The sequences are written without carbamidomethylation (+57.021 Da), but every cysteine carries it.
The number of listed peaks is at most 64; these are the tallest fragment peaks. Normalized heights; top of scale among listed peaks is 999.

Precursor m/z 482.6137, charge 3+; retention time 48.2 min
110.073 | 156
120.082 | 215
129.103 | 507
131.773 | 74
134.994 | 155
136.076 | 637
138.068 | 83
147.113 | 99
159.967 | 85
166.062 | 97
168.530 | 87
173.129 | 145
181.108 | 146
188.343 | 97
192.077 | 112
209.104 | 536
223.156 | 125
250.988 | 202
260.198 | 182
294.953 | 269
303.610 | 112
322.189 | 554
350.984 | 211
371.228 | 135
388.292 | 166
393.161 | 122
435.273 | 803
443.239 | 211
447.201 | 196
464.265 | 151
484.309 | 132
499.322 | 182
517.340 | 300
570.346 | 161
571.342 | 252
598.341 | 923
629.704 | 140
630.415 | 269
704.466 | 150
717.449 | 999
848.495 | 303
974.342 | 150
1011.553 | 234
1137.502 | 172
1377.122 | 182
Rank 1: AHILYMSLEKLK, very high
Mods: none
Elemental formula: C67H112N16O17S
Monoisotopic mass: 1444.8112 Da
Mass error: +5.6 ppm
Cleavages seen: 10 of 11
Protein match: SERTA domain-containing protein 4 (SERTAD4, Q9NUC0)
Observed mass: 1444.819 Da
Residues whose order the peaks leave open: A1-H2
Peaks accounted for:
110.073 | 156 imm. H
120.082 | 215 ?
129.103 | 507 y1-H2O
131.773 | 74 ?
134.994 | 155 ?
136.076 | 637 imm. Y
138.068 | 83 ?
147.113 | 99 y1
159.967 | 85 ?
166.062 | 97 ?
168.530 | 87 ?
173.129 | 145 ?
181.108 | 146 a2
188.343 | 97 ?
192.077 | 112 ?
209.104 | 536 b2
223.156 | 125 ?
250.988 | 202 ?
260.198 | 182 y2
294.953 | 269 ?
303.610 | 112 ?
322.189 | 554 b3
350.984 | 211 ?
371.228 | 135 int LEK
388.292 | 166 y3
393.161 | 122 ?
435.273 | 803 b4
443.239 | 211 ?
447.201 | 196 ?
464.265 | 151 ?
484.309 | 132 ?
499.322 | 182 y4-H2O
517.340 | 300 y4
570.346 | 161 ?
571.342 | 252 ?
598.341 | 923 b5
629.704 | 140 ?
630.415 | 269 y5
704.466 | 150 ?
717.449 | 999 y6
848.495 | 303 y7
974.342 | 150 ?
1011.553 | 234 y8
1137.502 | 172 ?
1377.122 | 182 ?

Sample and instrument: The sample originates from Homo sapiens. The peptides come from proteins digested with trypsin. Fragmentation: HCD.